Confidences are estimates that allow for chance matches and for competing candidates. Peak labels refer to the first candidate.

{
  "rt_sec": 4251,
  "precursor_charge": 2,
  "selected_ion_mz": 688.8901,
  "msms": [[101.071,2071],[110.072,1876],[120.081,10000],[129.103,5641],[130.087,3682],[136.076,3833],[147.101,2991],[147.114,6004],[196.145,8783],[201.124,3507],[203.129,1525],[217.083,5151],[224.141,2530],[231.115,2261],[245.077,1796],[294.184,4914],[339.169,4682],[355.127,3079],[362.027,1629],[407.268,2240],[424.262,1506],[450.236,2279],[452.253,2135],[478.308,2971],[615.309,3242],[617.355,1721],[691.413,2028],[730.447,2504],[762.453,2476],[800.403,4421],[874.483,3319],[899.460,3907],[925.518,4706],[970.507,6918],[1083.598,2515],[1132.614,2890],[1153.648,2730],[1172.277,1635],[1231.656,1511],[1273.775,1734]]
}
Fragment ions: {"147.114": "y1", "294.184": "y2", "407.268": "y3", "201.124": "b2", "970.507": "b9", "1083.598": "b10", "129.103": "y1-H2O", "130.087": "y1-NH3", "101.071": "Q immonium", "120.081": "F immonium"}
Top candidate: ISLSNNGRQLFK
Confidence: good, 90%
Other contenders: none close
Chemical formula: C60H101N19O18
Error: +6.1 ppm
Bonds covered: 4 of 11
Protein match: Uncharacterized ATP-dependent helicase IRC20 (IRC20, Q06554)
Position in protein: 70-81
Order taken from the database: I1-S2, L3-Q9

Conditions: The biological source of the sample is Saccharomyces cerevisiae. Experimental condition: material: mitochondria; genotype: wild type; method: Orbitrap Exploris 480, DDA positive mode. Digestion of the proteins employed trypsin. Precursor fragmentation: HCD.